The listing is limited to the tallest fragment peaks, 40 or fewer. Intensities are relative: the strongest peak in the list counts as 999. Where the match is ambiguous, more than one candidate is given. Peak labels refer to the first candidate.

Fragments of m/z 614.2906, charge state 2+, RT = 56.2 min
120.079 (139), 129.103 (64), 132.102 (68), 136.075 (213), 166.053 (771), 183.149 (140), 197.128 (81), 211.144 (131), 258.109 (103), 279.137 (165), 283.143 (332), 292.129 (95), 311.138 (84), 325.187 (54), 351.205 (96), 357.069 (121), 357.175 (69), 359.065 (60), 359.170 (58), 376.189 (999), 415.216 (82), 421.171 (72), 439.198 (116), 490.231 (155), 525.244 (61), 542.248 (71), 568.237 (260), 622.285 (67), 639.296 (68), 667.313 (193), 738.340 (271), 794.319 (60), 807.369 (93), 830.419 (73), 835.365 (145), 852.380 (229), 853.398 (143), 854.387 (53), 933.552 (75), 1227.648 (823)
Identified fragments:
- y3, 376.189
- y1, 166.053
- a2, 283.143
- b6, 738.340
- b4, 568.237
- b7, 852.380
- imm(Y), 136.075
- b5, 667.313
- y2, 279.137
- y4, 490.231
- b7-17, 835.365
- int(PL-28), 183.149
- imm(F), 120.079
- int(PL), 211.144
- b3, 439.198
- int(QE), 258.109
- int(YQ), 292.129
- b2, 311.138
- int(YQE), 421.171
- int(QEV), 357.175
- int(NPL), 325.187
Likeliest peptide: FYQEVANPLM[Oxidation] [99%]
PTMs: oxidation on M10
Molecular formula: C56H82N12O17S
Error: +2.0 ppm
Intensity explained: 68%
Bonds covered: 8 of 9
Protein match: Inter-alpha-trypsin inhibitor heavy chain H4 (ITIH4, Q3T052)
Measured neutral mass: 1226.567 Da
Stretches of unproven order: F1-Y2

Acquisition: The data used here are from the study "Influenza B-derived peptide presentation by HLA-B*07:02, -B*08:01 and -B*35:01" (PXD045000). The sample originates from Homo sapiens. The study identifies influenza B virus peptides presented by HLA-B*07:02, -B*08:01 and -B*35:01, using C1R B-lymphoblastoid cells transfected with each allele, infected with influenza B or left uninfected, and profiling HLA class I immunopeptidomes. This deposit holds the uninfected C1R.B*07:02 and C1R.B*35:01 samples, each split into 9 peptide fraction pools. These are peptides measured without any protease digest. MS used: Q Exactive.